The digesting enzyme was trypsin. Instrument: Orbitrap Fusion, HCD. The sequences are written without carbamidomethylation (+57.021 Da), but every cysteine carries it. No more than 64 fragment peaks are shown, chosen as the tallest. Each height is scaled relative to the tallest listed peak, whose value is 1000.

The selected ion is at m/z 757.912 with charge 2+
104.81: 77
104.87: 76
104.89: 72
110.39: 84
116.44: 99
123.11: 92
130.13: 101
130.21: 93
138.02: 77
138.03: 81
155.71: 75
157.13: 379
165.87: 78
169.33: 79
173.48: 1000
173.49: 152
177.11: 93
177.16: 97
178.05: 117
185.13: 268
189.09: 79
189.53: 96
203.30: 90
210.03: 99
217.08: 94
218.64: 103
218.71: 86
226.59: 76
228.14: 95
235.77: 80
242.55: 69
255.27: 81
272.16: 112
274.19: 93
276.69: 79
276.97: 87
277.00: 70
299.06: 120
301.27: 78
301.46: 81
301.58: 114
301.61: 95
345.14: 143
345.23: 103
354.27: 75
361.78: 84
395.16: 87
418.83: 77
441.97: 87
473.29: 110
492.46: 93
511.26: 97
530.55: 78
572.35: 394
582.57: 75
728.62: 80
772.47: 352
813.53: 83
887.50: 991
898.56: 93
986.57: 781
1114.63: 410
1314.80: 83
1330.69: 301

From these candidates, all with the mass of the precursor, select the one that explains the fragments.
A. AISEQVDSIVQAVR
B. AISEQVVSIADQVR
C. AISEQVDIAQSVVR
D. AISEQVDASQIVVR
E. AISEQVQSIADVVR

It is A, AISEQVDSIVQAVR. A count of matched b and y ions gives 11 for A, 7 for B, 8 for C, 8 for D and 7 for E.

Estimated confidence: 0.99
Assignments:
a2 157.13
b2 185.13
SE-CO internal 189.09
SE internal 217.08
QV internal 228.14
b3 272.16
y2 274.19
SEQ internal 345.14
y3 345.23
y4 473.29
b5-H2O 511.26
y5 572.35
y7 772.47
y8 887.50
y9 986.57
y10 1114.63
y12 1330.69